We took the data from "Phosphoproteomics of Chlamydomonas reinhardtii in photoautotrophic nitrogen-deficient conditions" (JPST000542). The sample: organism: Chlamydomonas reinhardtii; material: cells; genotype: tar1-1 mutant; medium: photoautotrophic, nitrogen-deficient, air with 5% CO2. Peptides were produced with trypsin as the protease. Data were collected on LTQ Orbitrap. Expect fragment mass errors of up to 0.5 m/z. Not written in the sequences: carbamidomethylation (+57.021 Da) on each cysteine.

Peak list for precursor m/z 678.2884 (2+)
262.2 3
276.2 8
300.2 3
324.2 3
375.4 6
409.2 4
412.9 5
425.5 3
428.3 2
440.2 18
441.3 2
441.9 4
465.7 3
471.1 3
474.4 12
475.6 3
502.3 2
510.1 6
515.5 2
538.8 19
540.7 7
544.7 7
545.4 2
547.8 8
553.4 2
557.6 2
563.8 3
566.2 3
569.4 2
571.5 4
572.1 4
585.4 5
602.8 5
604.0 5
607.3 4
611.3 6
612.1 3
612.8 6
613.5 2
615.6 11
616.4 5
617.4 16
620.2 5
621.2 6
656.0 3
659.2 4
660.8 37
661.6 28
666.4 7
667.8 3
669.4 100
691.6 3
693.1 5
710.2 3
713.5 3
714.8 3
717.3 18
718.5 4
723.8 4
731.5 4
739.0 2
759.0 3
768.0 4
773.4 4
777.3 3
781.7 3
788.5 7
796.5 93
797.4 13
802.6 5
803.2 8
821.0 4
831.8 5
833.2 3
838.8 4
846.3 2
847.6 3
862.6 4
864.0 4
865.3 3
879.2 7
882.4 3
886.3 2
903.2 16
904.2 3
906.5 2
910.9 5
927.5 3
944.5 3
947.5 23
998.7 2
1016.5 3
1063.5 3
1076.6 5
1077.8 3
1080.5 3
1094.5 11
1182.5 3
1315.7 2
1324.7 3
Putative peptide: NFM[Oxidation]TEY[Phospho]VVTR (99%)
Elemental formula: C56H87N14O21PS
Share of listed intensity explained: 31%
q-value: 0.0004
Neutral mass: 1354.562 Da
Order not shown by the fragments: N1-F2, T9-R10
Peaks accounted for:
m/z 262.2: b2
m/z 276.2: y2
m/z 375.4: y3
m/z 409.2: b3
m/z 474.4: y4 or y7^2
m/z 538.8: y8-H2O^2
m/z 669.4: precursor-H2O^2
m/z 717.3: y5
m/z 718.5: y5+i
m/z 846.3: y6
m/z 865.3: b6-NH3
m/z 882.4: b6
m/z 947.5: y7
m/z 1063.5: b8-NH3
m/z 1076.6: y8-H2O
m/z 1080.5: b8
m/z 1094.5: y8